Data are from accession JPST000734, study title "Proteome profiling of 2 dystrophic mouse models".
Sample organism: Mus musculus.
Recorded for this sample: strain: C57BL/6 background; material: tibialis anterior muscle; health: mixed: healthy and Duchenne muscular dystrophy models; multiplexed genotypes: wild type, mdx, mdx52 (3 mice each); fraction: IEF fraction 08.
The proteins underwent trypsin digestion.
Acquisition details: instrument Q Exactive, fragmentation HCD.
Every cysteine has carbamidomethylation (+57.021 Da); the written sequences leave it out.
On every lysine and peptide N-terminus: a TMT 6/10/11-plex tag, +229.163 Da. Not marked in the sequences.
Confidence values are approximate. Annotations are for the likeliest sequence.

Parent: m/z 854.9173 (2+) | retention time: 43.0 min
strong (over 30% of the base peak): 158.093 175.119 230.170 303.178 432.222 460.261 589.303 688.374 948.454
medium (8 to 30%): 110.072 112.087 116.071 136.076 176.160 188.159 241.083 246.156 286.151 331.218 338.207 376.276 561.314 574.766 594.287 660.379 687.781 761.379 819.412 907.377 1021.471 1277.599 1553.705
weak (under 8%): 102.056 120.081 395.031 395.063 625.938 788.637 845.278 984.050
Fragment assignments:
- y1 +R, 175.119
- y2 +Q, 303.178
- y3 +E, 432.222
- y6 +LTD, 761.379
- y8 +ME, 1021.471
- b1 +T, 331.218
- b2 +E, 460.261
- b3 +E, 589.303
- b4 +V, 688.374
- b5 +M, 819.412
- b6 +E, 948.454
- y1-NH3, 158.093
- y2-NH3, 286.151
- a3, 561.314
- a4, 660.379
- imm. E, 102.056
- imm. R-NH3, 112.087
- whole tag, 230.170
Best hit: TEEVMELTDEQR
Confidence: 99%
PTMs: only the fixed ones | Calculated monoisotopic mass: 1707.8188 Da | Error: +0.7 ppm | Share of listed intensity explained: 75% | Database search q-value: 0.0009 | Order taken from the database: L7-D9